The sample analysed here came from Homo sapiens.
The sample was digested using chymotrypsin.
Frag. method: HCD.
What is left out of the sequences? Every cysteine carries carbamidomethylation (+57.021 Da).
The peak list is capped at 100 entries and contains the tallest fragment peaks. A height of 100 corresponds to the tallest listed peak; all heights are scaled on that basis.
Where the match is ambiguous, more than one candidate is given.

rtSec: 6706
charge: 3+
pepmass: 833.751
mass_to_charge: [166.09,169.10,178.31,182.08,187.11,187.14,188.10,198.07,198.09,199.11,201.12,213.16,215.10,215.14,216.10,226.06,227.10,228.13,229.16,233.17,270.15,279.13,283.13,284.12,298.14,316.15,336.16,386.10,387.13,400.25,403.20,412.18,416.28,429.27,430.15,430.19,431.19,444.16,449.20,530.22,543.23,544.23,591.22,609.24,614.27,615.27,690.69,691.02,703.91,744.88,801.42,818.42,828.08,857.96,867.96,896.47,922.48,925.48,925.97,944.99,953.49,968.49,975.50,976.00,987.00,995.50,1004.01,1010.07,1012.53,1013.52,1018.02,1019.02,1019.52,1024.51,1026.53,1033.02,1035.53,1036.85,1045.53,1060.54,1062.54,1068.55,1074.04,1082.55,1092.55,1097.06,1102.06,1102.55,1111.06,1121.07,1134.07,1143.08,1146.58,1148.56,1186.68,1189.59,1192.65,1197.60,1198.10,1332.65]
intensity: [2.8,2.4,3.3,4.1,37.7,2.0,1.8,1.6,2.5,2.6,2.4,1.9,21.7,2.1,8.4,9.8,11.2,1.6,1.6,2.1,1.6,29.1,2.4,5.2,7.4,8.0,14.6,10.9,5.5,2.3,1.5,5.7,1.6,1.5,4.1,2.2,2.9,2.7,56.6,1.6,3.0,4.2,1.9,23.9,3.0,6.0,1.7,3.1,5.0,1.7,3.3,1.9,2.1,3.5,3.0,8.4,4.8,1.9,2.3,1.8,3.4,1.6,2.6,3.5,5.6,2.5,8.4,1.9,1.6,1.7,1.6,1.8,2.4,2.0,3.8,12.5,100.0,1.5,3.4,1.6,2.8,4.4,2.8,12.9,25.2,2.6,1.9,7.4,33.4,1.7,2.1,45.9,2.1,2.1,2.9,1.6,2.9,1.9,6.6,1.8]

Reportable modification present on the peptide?
Yes. What should be reported: deamidation on N1.

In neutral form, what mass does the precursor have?
That works out to 2498.231 Da: (m/z − 1.00728) × 3.

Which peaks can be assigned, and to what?
182.08 (y1 +Y), 279.13 (y2 +P), 336.16 (y3 +G), 1045.53 (y9), 1146.58 (y10 +T), 1332.65 (y12 +GE), 744.88 (y13(2+) +R), 801.42 (y14(2+) +L), 857.96 (y15(2+) +I), 922.48 (y16(2+) +E), 987.00 (y17(2+) +E), 1035.53 (y18(2+) +P), 1092.55 (y19(2+) +N), 1143.08 (y20(2+) +T), 215.10 (b2 +N[Deamidated]V), 316.15 (b3 +T), 430.19 (b4 +N), 968.49 (b17(2+)), 1033.02 (b18(2+) +E), 1082.55 (b19(2+) +V), 1111.06 (b20(2+) +G), 1026.53 (y18-H2O(2+)), 1134.07 (y20-H2O(2+)), 298.14 (b3-H2O), 412.18 (b4-H2O), 1024.51 (b18-NH3(2+)), 1074.04 (b19-NH3(2+)), 1102.06 (b20-H2O(2+)), 1102.55 (b20-NH3(2+)), 187.11 (a2), 828.08 (prec-NH3(3+)), 188.10 (TN-CO internal), 198.09 (TN-H2O internal), 199.11 (TP internal), 201.12 (VT internal), 216.10 (TN internal), 227.10 (PE internal)

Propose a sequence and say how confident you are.
N[Deamidated]VTNPEEILRGETPRVEEVGPY
Confidence in the match: very high, 98%
Other possibilities: -

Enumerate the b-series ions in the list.
b2, b3, b4, b17, b18, b19 and b20.

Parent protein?
Lysosome membrane protein 2 (SCARB2, Q14108), residues 68 to 89.

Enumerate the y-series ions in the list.
y1, y2, y3, y9, y10, y12, y13, y14, y15, y16, y17, y18, y19 and y20.